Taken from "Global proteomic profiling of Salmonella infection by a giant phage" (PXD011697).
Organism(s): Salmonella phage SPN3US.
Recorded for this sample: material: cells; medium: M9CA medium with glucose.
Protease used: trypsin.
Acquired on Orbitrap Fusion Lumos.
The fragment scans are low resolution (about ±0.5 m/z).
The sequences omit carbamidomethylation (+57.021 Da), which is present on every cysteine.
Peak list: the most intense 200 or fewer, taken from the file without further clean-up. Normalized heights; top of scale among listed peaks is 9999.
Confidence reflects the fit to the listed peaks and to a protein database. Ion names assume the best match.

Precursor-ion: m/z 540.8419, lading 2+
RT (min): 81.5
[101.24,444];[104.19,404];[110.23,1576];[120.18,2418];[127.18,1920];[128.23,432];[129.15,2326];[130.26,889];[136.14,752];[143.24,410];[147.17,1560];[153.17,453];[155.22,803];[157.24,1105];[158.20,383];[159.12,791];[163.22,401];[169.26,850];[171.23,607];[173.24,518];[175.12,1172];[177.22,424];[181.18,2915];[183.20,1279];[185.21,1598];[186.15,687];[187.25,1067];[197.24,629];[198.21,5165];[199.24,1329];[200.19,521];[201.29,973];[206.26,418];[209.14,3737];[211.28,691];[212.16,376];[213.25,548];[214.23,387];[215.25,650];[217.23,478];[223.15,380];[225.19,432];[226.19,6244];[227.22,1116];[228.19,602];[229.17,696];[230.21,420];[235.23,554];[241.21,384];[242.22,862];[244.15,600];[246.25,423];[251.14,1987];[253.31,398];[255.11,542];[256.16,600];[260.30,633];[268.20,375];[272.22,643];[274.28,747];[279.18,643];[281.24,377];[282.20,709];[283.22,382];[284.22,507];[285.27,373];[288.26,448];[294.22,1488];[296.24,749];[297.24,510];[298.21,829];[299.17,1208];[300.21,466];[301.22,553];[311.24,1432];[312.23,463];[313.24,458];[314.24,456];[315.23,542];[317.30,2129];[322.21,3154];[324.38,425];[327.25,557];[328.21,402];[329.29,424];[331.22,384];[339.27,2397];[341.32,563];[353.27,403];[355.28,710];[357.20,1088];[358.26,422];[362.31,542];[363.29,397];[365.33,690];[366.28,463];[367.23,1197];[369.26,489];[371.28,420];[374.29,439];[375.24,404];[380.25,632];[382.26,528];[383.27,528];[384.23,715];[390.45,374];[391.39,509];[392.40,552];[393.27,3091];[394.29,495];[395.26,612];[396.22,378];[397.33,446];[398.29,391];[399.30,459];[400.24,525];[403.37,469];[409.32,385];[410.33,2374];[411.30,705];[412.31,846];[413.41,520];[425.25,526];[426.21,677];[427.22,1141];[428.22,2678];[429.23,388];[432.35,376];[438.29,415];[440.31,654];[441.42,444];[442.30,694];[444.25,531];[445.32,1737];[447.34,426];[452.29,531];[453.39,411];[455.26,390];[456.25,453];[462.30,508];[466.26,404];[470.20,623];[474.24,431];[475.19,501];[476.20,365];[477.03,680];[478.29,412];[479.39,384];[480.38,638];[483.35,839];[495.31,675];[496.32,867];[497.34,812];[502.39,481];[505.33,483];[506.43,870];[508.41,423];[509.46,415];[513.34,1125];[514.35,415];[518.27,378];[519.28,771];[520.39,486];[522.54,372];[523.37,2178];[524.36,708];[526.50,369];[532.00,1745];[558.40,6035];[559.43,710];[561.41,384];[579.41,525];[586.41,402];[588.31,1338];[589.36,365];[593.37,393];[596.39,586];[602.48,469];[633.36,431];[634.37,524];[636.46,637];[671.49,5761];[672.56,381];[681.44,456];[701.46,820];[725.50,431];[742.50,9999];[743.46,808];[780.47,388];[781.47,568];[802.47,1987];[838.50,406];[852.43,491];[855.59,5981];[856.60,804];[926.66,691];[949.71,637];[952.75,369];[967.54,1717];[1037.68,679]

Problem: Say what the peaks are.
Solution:
- y1+, 147.17
- y2+, 260.30
- y3+, 317.30
- y4+, 445.32
- y5+, 558.40
- y6+, 671.49
- y7+, 742.50
- y8+, 855.59
- y9+, 926.66
- b1+, 155.22
- b2+, 226.19
- b3+, 339.27
- b4+, 410.33
- b5+, 523.37
- b6+, 636.46
- y1-H2O+, 129.15
- y2-H2O+, 242.22
- y3-H2O+, 299.17
- y4-H2O+, 427.22
- b2-NH3+, 209.14
- b3-NH3+, 322.21
- b4-NH3+, 393.27
- b5-H2O+, 505.33
- b5-NH3+, 506.43
- a1+, 127.18
- a2+, 198.21
- a3+, 311.24
- a4+, 382.26
- precursor-H2O++, 532.00
- b4-NH3+ isotope, 394.29
- b4+ isotope, 411.30
- b5+ isotope, 524.36
- y5+ isotope, 559.43
- y6+ isotope, 672.56
- y7+ isotope, 743.46
- y8+ isotope, 856.60

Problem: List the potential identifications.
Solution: [Delta:H(2)C(2)]-QALAILQGLK
Posterior probability: 90%